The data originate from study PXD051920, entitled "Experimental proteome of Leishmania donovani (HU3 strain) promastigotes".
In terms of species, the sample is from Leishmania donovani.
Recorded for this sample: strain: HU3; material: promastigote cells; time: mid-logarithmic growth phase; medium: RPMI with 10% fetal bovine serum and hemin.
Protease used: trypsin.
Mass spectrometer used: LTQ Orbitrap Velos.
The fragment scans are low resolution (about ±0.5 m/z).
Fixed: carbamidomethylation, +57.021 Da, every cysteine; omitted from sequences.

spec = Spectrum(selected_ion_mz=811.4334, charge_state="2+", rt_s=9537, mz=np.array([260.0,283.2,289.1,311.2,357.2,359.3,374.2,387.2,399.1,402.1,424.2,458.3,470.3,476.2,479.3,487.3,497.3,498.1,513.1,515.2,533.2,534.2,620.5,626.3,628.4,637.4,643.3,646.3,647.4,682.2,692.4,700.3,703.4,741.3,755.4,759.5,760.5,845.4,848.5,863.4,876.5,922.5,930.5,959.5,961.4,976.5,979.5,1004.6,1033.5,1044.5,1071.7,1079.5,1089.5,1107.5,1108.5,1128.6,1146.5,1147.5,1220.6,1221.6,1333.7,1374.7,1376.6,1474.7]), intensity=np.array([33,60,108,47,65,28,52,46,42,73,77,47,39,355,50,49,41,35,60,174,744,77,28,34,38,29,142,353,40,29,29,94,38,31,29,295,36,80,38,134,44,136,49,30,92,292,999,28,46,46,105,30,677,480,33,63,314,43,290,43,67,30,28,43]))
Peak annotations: y4+ 476.2, y5+ +G 533.2, y6+ +L 646.3, y7+ +L 759.5, y8+ +Y 922.5, y9+ +G 979.5, y10+ +Q 1107.5, y11+ +L 1220.6, y12+ +I 1333.7, b3+ +AGC 289.1, b4+ +I 402.1, b5+ +L 515.2, b6+ +Q 643.3, b7+ +G 700.3, b8+ +Y 863.4, b9+ +L 976.5, b10+ +L 1089.5, b11+ +G 1146.5, b13+ +PM 1374.7, y4-H2O+ 458.3, y6-H2O+ 628.4, y9-H2O+ 961.4, b5-H2O+ 497.3, b6-NH3+ 626.3, b8-H2O+ 845.4, b9-NH3+ 959.5, b10-H2O+ 1071.7, b11-H2O+ 1128.6, a4+ 374.2, a5+ 487.3, y5+ 13C 534.2, y6+ 13C 647.4, y7+ 13C 760.5, y10+ 13C 1108.5, b11+ 13C 1147.5, y11+ 13C 1221.6
Candidate sequences:
1) AGCILQGYLLGPMTK - confident
Elemental formula: C72H120N18O20S2
Calculated monoisotopic mass: 1620.8368 Da
Precursor error: +9.5 ppm
Bond coverage: 10 of 14
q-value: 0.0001
Measured neutral mass: 1620.852 Da
Order taken from the database: A1-C3, P12-M13, T14-K15